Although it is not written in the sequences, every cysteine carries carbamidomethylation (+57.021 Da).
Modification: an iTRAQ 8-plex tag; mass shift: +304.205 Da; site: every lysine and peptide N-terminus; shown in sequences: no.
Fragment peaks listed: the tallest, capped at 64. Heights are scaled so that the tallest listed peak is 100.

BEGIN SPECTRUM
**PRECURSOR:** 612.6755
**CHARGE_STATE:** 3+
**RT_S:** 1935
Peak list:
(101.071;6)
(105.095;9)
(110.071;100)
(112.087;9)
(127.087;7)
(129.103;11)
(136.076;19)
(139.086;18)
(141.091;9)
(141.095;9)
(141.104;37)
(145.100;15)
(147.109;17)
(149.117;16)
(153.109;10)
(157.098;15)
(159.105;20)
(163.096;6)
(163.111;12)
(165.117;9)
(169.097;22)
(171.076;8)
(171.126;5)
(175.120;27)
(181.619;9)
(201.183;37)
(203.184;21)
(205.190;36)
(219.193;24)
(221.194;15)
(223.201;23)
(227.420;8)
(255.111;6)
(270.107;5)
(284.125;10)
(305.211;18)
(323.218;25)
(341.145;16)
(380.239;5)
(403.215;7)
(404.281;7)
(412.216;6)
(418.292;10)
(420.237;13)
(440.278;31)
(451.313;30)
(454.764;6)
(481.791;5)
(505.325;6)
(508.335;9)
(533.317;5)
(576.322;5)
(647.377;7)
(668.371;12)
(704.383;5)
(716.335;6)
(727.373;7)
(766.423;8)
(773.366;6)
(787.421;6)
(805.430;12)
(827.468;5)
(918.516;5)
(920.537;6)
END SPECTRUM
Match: DVGAGTLLHGCK
ID confidence: 99%
Other contenders: none
Molecular formula: C65[13C]14H134N22[15N]2O23S; Error: -7.5 ppm; Matched intensity: 24%; Cleavages seen: 8 of 11; Protein match: Cytosolic non-specific dipeptidase (CNDP2, A0A8C2XXH2); Protein positions: 290-301; Measured neutral mass: 1835.005 Da
Identified fragments: Imm-H 110.07; whole tag 305.21; y4^2+ 403.22; b1 420.24; y1 451.31; b3 576.32; y3 668.37; b5 704.38; b6-18 787.42; b6 805.43; b7 918.52

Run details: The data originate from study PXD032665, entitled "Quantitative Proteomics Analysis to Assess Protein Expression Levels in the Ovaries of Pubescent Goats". Species of origin: Capra hircus. Sample details: strain: Anhui white goat; material: ovary; itraq mix: prepubertal and pubertal ovaries. Protease: trypsin. MS instrument: Q Exactive HF.